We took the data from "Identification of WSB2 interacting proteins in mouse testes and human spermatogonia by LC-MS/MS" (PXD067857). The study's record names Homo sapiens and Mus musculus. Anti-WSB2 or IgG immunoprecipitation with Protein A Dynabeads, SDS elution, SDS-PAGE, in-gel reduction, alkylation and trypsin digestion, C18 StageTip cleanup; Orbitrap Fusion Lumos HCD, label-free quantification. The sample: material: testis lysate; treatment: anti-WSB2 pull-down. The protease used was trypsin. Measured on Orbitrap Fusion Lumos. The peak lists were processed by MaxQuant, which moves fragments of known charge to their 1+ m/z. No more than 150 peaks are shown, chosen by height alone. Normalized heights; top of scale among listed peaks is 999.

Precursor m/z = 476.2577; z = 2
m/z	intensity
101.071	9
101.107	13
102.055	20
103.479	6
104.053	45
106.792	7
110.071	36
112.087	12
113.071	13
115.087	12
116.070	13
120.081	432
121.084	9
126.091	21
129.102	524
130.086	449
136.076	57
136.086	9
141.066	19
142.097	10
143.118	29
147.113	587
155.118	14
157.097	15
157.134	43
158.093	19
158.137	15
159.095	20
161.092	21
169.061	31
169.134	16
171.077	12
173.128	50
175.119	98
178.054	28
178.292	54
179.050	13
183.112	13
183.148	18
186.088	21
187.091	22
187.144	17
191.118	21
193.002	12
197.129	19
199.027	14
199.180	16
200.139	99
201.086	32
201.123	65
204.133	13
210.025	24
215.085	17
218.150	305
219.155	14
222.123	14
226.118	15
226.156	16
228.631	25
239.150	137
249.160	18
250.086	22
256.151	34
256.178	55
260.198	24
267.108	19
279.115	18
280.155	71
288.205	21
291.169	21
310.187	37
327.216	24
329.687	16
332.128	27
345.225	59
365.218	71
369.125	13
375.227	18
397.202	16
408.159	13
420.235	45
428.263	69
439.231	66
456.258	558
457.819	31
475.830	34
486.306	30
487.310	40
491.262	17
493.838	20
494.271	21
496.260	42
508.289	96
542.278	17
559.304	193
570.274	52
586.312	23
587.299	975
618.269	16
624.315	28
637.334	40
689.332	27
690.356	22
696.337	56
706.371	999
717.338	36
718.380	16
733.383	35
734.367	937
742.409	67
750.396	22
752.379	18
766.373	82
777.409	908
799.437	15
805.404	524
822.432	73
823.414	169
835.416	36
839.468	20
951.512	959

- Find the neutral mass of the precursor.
  Applying (m/z − 1.00728) × 2 yields 950.501 Da.

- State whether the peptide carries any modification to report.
  No reportable modification.

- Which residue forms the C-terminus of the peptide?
  K, that is, lysine.

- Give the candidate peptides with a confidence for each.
  * VRAEMFAK (99%)

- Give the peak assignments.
  101.107 (Imm-K), 102.055 (Imm-E), 104.053 (Imm-M), 112.087 (Imm-R-NH3), 120.081 (Imm-F), 121.084 (Imm-F M+1), 129.102 (y1-H2O), 130.086 (y1-NH3), 147.113 (y1), 200.139 (y2-H2O), 201.086 (int(AE)), 201.123 (y2-NH3), 218.150 (y2), 219.155 (y2 M+1), 228.631 (b4++), 239.150 (b2-NH3), 256.178 (b2), 279.115 (int(MF)), 310.187 (b3-NH3), 327.216 (b3), 332.128 (int(AEM)), 365.218 (y3), 408.159 (int(EMF)), 428.263 (a4), 439.231 (b4-NH3), 456.258 (b4), 496.260 (y4), 559.304 (a5), 570.274 (b5-NH3), 587.299 (b5), 696.337 (y6), 706.371 (a6), 717.338 (b6-NH3), 734.367 (b6), 777.409 (a7), 805.404 (b7), 835.416 (y7-NH3), 951.512 (precursor)